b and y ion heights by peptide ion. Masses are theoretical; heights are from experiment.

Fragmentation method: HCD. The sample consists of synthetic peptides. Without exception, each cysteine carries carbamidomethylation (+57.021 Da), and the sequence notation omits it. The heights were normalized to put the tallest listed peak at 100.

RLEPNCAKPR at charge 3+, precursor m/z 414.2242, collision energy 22
(175.119,8) [y1], (200.637,4) [y3^2], (236.156,9) [y4^2], (248.648,6) [b4^2], (270.192,8) [b2], (272.172,86) [y2],
(305.669,17) [b5^2], (316.171,37) [y5^2], (385.684,23) [b6^2], (399.235,100) [b3], (400.267,49) [y3], (421.203,5) [b7^2],
(421.719,83) [y7^2], (471.304,67) [y4], (496.288,14) [b4], (533.777,5) [b9^2], (542.782,9) [y9^2], (610.331,48) [b5],
(631.334,39) [y5], (770.361,16) [b6], (841.398,21) [b7]

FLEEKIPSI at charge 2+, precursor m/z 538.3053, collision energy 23
(132.102,9) [y1], (219.134,5) [y2], (261.160,60) [b2], (316.187,40) [y3], (390.202,9) [b3], (408.229,3) [y7^2],
(429.271,3) [y4], (464.771,10) [y8^2], (472.758,6) [b8^2], (519.245,4) [b4], (557.366,7) [y5], (647.340,5) [b5],
(686.408,22) [y6], (760.424,33) [b6], (815.451,100) [y7], (857.477,3) [b7], (928.535,9) [y8], (944.509,10) [b8]

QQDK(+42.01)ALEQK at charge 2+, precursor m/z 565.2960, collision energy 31
(147.113,43) [y1], (257.124,10) [b2], (275.171,52) [y2], (372.151,46) [b3], (379.724,6) [y6^2], (404.214,41) [y3],
(437.237,6) [y7^2], (501.267,2) [y8^2], (517.298,63) [y4], (542.257,2) [b4], (588.335,100) [y5], (613.294,5) [b5],
(726.378,2) [b6], (758.441,31) [y6], (873.468,72) [y7], (983.479,3) [b8], (1001.526,5) [y8]

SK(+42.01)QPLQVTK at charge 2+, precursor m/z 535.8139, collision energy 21
(147.113,5) [y1], (248.160,8) [y2], (258.145,91) [b2], (347.229,7) [y3], (386.203,53) [b3], (407.245,2) [y7^2],
(475.287,6) [y4], (492.298,5) [y8^2], (588.372,2) [y5], (596.340,3) [b5], (685.424,100) [y6], (724.399,3) [b6],
(813.483,66) [y7], (823.467,6) [b7], (924.515,3) [b8]

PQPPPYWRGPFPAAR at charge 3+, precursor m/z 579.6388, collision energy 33
(175.119,5) [y1], (226.119,18) [b2], (610.820,2) [y10^2], (659.346,17) [y11^2], (707.873,25) [y12^2], (715.389,2) [y7],
(756.399,100) [y13^2], (820.428,2) [y14^2]

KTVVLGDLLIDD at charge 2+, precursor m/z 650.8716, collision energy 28
(134.045,9) [y1], (230.150,1) [b2], (249.072,89) [y2], (329.218,5) [b3], (362.156,24) [y3], (413.755,7) [b8^2],
(428.287,13) [b4], (470.297,11) [b9^2], (475.240,3) [y4], (526.839,3) [b10^2], (541.371,17) [b5], (584.353,3) [b11^2],
(588.324,1) [y5], (598.392,2) [b6], (713.419,11) [b7], (760.372,3) [y7], (826.503,45) [b8], (873.456,4) [y8],
(939.587,100) [b9], (972.525,1) [y9], (1052.671,47) [b10], (1167.698,2) [b11]

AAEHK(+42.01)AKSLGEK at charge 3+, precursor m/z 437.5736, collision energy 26
(143.081,33) [b2], (147.113,21) [y1], (272.124,2) [b3], (276.155,2) [y2], (290.148,1) [b5^2], (331.198,1) [y6^2],
(333.177,8) [y3], (366.716,4) [y7^2], (389.714,6) [b7^2], (409.183,2) [b4], (433.230,6) [b8^2], (446.261,6) [y4],
(451.769,15) [y8^2], (518.283,5) [b10^2], (520.298,83) [y9^2], (533.293,23) [y5], (579.289,7) [b5], (582.804,14) [b11^2],
(584.820,100) [y10^2], (620.338,64) [y11^2], (650.326,14) [b6], (661.388,5) [y6], (732.425,9) [y7], (778.421,2) [b7],
(902.531,7) [y8]

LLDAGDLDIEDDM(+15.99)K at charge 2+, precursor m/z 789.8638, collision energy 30
(147.113,7) [y1], (227.175,78) [b2], (294.148,42) [y2], (342.202,100) [b3], (409.175,22) [y3], (413.239,11) [b4],
(470.261,7) [b5], (524.202,36) [y4], (585.288,22) [b6], (619.266,2) [y11^2], (653.245,49) [y5], (676.780,2) [y12^2],
(698.372,5) [b7], (733.322,4) [y13^2], (766.329,37) [y6], (813.399,9) [b8], (881.356,55) [y7], (994.440,39) [y8],
(1109.467,20) [y9], (1166.488,59) [y10], (1237.525,28) [y11], (1352.552,61) [y12], (1465.636,3) [y13]

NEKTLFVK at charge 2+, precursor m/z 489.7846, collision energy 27
(147.113,99) [y1], (246.181,60) [y2], (372.188,20) [b3], (393.250,67) [y3], (432.763,22) [y7^2], (506.334,28) [y4],
(607.381,100) [y5], (733.388,10) [b6], (832.456,10) [b7], (864.519,10) [y7]

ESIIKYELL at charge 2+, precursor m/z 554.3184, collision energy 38
(132.102,100) [y1], (217.082,28) [b2], (245.186,38) [y2], (330.166,26) [b3], (374.229,1) [y3], (443.250,8) [b4],
(537.292,4) [y4], (571.345,3) [b5], (665.387,43) [y5], (734.408,16) [b6], (778.471,17) [y6], (863.451,17) [b7],
(891.555,2) [y7], (976.535,2) [b8]

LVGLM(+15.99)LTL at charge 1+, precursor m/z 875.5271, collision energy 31
(213.160,22) [b2], (270.181,69) [b3], (346.234,6) [y3], (383.265,41) [b4], (493.269,36) [y4], (530.301,100) [b5],
(606.353,4) [y5], (643.385,36) [b6], (663.375,6) [y6], (744.432,22) [b7], (762.443,8) [y7]